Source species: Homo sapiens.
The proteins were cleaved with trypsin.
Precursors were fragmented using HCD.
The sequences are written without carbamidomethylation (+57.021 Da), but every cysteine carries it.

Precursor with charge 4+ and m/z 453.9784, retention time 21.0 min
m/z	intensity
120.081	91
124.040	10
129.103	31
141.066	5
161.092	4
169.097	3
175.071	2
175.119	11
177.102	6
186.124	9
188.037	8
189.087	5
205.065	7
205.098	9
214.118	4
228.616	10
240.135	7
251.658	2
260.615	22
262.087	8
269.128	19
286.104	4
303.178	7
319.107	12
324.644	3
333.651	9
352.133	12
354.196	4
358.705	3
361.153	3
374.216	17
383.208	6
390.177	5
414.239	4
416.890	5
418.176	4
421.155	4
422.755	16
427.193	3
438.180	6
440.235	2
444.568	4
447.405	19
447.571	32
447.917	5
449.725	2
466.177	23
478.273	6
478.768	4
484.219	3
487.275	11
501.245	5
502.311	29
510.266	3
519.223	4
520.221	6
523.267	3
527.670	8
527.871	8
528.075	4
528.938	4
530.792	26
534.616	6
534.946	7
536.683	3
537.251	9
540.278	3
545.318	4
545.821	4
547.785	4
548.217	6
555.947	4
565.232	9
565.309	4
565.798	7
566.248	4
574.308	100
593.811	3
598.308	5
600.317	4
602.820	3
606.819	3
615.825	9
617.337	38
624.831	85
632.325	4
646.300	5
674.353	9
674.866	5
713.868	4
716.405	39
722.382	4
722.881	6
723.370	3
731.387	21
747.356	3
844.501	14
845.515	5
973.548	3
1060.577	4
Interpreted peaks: y10 2+ (574.308) | Imm-F (120.081) | y11 2+ (624.831) | y6 (716.405) | y5 (617.337) | y4 (502.311) | y9 2+ (530.792) | b4 (466.177) | y13 2+ (731.387) | y3 (374.216) | y7 2+ (422.755) | y7 (844.501) | b3 (352.133) | internal GM[+15.9949]N (319.107) | y8 2+ (487.275) | y1 (175.119) | internal NV-CO (186.124) | b2 (205.098) | y11-H2O 2+ (615.825) | internal M[+15.9949]N (262.087) | internal GM[+15.9949] (205.065) | y2 (303.178) | y10-NH3 2+ (565.798) | y13-NH3 2+ (722.881) | a2 (177.102) | y10 3+ (383.208) | y8-H2O 2+ (478.273) | b5-NH3 (548.217) | a4 (438.180) | b5-CH4SO (501.245) | internal TS (189.087) | y11 3+ (416.890) | y9 (1060.577) | y9 3+ (354.196) | y15 3+ (555.947) | y7-NH3 2+ (414.239) | y13-H2O 2+ (722.382) | internal GM[+15.9949]NV (418.176) | internal TS-CO (161.092) | y5-NH3 (600.317) | internal NV (214.118) | b14-NH3 2+ (747.356) | y8 (973.548) | y6 2+ (358.705) | internal M[+15.9949]NV (361.153) | internal SS (175.071) | y4 2+ (251.658) | parent-NH3 4+ (449.725)
Interpretation: FGM[+15.9949]NVTSSEKVDKAQR (0.99)
Formula: C75H125N23O27S | Precursor mass error: +0.5 ppm | Protein match: Phosphatidylinositol-3,5-bisphosphate 3-phosphatase MTMR14 (MTMR14, Q8NCE2)